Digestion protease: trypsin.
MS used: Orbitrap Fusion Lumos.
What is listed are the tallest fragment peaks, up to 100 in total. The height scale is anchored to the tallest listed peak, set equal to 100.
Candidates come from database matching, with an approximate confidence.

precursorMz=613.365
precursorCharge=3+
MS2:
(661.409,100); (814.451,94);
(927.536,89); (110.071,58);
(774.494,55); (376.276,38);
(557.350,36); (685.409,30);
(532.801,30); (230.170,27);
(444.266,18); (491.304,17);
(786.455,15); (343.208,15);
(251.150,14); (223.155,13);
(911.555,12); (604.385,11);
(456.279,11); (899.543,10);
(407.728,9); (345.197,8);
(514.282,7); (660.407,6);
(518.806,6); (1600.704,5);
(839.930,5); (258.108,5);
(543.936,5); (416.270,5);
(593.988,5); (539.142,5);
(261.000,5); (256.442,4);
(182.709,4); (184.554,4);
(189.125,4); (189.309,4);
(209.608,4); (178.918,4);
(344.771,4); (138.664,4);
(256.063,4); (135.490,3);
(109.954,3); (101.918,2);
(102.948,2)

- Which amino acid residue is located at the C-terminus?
  It is lysine (K).

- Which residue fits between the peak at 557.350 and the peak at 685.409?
  Measured gap 128.059 versus residue mass 128.059: a match to glutamine (Q).

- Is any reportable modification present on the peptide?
  Yes. To report: a TMT 6/10/11-plex tag on the N-terminus and a TMT 6/10/11-plex tag on K12.

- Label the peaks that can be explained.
  376.28	y1
491.30	y2
604.39	y3
661.41	y4
774.49	y5
911.56	y6
456.28	y6²⁺
345.20	b1
444.27	b2
557.35	b3
685.41	b4
814.45	b5
927.54	b6
532.80	b7²⁺
416.27	a2
786.46	a5
899.54	a6
223.16	internal-LH-CO
251.15	internal-LH
258.11	internal-QE
110.07	imm. H
230.17	intact tag

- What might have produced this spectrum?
  1. (+229.16)-DVIQELHIGLDK(+229.16), near certain

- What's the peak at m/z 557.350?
  m/z: 557.350 | Ion: b3 | Description: the first 3 residues (DVI), charge 1+

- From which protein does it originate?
  SH3 domain-binding protein 4 (A0A8C0SU81), residues 911 to 922; number of other genes with the same peptide: 1.

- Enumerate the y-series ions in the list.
  y1, y2, y3, y4, y5 and y6.

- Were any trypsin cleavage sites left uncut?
  Missed cleavages: none.